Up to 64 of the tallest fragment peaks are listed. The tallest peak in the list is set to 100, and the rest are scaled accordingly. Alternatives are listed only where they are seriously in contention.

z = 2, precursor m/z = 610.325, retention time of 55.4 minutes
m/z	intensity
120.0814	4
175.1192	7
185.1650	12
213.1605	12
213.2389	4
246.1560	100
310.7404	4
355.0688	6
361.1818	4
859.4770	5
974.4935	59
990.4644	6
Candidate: VLFLDRDDAR
Confidence: good
Modified residues: none
Backbone bonds with an ion: 4 of 9
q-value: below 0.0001
Neutral mass: 1218.635 Da
Order not fixed by the main ion series: V1-L2, F3-D7
Peak labels:
* 120.08 = imm F
* 175.12 = y1
* 185.17 = a2
* 213.16 = b2
* 246.16 = y2
* 361.18 = y3
* 859.48 = b7
* 974.49 = b8
* 990.46 = y8-NH3

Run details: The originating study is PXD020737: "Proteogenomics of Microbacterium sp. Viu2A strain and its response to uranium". The biological source of the sample is Microbacterium sp. Conditions of this sample: strain: Viu2A. Proteins were subjected to digestion with trypsin. Source instrument: Q Exactive HF.